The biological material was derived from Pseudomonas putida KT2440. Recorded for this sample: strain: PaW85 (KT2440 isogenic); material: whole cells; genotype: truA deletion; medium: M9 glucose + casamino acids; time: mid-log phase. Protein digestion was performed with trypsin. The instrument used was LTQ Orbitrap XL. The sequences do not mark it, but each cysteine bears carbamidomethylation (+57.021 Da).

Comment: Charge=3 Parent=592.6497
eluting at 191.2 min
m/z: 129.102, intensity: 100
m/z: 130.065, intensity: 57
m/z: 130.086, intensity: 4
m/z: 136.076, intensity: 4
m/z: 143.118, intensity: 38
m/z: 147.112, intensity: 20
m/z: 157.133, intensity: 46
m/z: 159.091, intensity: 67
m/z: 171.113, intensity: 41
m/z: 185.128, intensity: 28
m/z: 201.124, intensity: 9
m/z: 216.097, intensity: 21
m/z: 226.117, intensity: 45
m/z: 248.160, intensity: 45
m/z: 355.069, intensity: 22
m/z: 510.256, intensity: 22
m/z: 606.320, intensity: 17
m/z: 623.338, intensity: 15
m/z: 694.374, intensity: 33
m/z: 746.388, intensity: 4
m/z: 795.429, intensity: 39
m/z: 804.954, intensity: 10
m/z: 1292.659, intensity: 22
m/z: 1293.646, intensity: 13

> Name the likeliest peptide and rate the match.
1. LGANKPVDWTALFDTK (0.99)

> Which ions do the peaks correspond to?
y1-H2O 129.102, immonium W 159.091, internal-AL-CO 157.133, y2 248.160, b2 171.113, b8 795.429, a2 143.118, y6 694.374, internal-AL 185.128, y11 1292.659, y4 510.256, y1 147.112, y5-NH3 606.320, y5 623.338, y1-NH3 130.086

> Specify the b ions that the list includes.
b2 and b8.

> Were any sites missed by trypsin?
No.

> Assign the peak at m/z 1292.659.
Ion y11 is the peak at m/z 1292.659: the last 11 residues (PVDWTALFDTK), charge 1+.